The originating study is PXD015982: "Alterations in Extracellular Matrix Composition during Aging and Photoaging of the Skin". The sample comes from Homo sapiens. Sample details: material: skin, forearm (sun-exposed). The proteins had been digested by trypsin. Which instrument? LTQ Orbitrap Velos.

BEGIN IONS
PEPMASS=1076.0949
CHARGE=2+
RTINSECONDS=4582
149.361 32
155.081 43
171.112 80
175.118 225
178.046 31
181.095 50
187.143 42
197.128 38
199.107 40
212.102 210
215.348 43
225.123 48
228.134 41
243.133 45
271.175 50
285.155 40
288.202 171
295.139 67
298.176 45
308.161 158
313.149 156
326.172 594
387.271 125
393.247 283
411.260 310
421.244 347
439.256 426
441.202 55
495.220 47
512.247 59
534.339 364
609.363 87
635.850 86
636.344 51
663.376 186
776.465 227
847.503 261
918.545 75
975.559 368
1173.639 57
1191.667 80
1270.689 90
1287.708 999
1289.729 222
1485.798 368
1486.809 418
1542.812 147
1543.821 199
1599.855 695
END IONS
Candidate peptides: {"(pyro)-QLTLLGGPTPNTGAALEFVLR": 0.99}
Modifications: cyclisation to pyroglutamate on the N-terminus
Cleavages seen: 16 of 20
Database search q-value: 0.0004
Order not shown by the fragments: Q1-L2, P8-T9, P10-T12
Assignments:
- internal GP, 155.081
- internal LG, 171.112
- y1, 175.118
- internal PT-H2O, 181.095
- a2, 197.128
- internal PT, 199.107
- internal PN, 212.102
- b2, 225.123
- internal LGG, 228.134
- internal LE, 243.133
- y2-NH3, 271.175
- y2, 288.202
- internal TPN-H2O, 295.139
- a3, 298.176
- b3-H2O, 308.161
- internal TPN, 313.149
- b3, 326.172
- y3, 387.271
- a4, 411.260
- b4-H2O, 421.244
- b4, 439.256
- internal PNTGAA, 512.247
- y4, 534.339
- b6, 609.363
- y12-NH3²⁺, 635.850
- y5, 663.376
- y6, 776.465
- y7, 847.503
- y8, 918.545
- y9, 975.559
- y11-NH3, 1173.639
- y12-NH3, 1270.689
- y12, 1287.708
- y14, 1485.798
- y14 13C, 1486.809
- y15, 1542.812
- y15 13C, 1543.821
- y16, 1599.855